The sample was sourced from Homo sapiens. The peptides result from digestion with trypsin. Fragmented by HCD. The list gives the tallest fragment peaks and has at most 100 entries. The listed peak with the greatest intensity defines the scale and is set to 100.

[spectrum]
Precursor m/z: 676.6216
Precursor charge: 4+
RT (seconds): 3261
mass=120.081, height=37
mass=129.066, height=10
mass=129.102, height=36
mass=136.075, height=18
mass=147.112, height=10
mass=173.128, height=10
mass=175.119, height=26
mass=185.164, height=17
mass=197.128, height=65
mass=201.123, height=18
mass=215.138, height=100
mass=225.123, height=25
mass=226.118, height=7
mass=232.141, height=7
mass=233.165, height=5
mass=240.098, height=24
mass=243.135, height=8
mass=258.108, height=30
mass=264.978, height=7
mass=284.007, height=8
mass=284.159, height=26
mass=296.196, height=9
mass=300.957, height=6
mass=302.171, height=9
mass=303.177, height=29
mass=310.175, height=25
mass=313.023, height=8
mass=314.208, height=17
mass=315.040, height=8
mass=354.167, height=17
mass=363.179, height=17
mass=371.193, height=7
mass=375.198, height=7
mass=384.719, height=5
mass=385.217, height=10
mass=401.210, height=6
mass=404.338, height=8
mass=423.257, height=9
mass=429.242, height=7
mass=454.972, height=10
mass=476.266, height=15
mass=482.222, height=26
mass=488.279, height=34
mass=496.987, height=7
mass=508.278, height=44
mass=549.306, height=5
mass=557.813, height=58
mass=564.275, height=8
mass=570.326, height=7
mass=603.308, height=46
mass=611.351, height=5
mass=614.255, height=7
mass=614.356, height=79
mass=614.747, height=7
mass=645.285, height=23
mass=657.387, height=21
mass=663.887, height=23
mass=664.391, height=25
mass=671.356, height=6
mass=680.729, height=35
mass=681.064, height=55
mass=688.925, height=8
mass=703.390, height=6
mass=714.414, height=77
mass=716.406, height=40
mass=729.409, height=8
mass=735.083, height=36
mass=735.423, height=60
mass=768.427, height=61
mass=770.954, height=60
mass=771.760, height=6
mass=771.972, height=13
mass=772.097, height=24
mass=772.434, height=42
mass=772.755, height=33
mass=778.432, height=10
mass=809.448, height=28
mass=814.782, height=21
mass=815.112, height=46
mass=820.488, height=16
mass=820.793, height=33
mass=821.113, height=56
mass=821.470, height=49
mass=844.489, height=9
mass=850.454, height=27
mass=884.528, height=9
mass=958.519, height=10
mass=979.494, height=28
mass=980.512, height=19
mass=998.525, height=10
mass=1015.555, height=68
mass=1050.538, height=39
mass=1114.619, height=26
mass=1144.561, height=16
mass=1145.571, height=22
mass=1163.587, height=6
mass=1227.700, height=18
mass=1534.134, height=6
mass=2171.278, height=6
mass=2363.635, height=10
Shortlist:
1. EIEQYASNKVITVLVGNKIDLAER as its M+1 isotope (very likely, 90%)
Molecular formula: C119H200N32O39; Monoisotopic mass: 2701.4650 Da; Intensity explained: 54%; Cleavages seen: 17 of 23; Protein: Ras-related protein Rab-30 (RAB30, Q15771); Location: 106-129; Species: Homo sapiens; Residues the ladder does not order: E1-I2, E3-Q4, A6-N8, K18-I19, A22-E23
Labelled peaks: 136.08: imm Y, 173.13: internal TV-CO, 175.12: y1, 201.12: internal TV, 215.14: a2, 225.12: b2-H2O, 240.10: internal EQ-H2O, 243.14: b2, 258.11: internal EQ, 296.20: internal VIT-H2O, 314.21: internal VIT, 354.17: b3-H2O, 371.19: internal IEQ, 375.20: y3, 401.21: internal ASNK, 429.24: internal SNKV, 482.22: b4-H2O, 488.28: y4, 508.28: y9^2, 549.31: y10-NH3^2, 557.81: y10^2, 603.31: y5, 614.36: y11^2, 645.29: b5-H2O, 663.89: y12^2, 664.39: y12^2 isotope, 680.73: y19^3, 681.06: y19^3 isotope, 714.41: y13^2, 735.08: y20^3, 735.42: y20^3 isotope, 770.95: y14^2, 820.49: y15^2, 820.79: y22^3, 844.49: y7, 884.53: y16^2, 958.52: y8, 998.53: y9-NH3, 1015.56: y9, 1114.62: y10, 1144.56: b10-H2O, 1145.57: b10-H2O isotope, 1227.70: y11